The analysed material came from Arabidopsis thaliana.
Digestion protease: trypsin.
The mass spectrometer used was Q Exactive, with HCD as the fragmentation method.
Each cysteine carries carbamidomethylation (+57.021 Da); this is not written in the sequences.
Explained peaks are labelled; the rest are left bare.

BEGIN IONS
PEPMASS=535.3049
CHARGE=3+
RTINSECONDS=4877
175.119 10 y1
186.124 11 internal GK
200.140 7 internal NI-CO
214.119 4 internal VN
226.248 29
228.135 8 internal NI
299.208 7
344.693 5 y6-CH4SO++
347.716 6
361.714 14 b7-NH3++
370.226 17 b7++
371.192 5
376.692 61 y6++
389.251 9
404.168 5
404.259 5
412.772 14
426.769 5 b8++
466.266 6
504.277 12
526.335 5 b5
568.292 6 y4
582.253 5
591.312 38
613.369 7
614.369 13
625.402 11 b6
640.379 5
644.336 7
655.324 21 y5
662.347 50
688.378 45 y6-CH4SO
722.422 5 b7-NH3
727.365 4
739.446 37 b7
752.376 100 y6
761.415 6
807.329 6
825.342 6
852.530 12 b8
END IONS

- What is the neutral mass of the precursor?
  First m/z − 1.00728, then × 3: 1602.893 Da.

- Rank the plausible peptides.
  VGKQLVNIPSFM(ox)VR
Conf.: almost certain

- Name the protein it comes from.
  Small ribosomal subunit protein uS4z (RPS9B, Q9LXG1), residues 138 to 151.

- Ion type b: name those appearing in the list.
  b5, b6, b7 and b8.